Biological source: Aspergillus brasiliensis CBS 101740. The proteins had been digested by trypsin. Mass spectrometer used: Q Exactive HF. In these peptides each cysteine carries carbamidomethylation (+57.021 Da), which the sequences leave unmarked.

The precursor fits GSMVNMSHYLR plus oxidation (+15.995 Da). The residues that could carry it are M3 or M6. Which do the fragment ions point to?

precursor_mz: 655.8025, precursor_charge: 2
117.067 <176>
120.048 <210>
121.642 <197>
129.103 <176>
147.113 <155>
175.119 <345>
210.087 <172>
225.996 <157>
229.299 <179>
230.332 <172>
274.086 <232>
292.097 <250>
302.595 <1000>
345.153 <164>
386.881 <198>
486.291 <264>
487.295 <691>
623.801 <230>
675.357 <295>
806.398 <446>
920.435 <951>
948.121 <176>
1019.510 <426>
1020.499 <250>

Answer: M3 (GSM(+15.99)VNMSHYLR). The ions y6 at 806.398, y7 at 920.435 and y8 at 1019.510 fit M3 and not M6.

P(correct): 0.99
Fragment assignments: 920.435: y7, 806.398: y6, 1019.510: y8, 175.119: y1, 675.357: y5, 292.097: b3, 274.086: b3-H2O, 623.801: precursor-CH4SO²⁺, 117.067: a2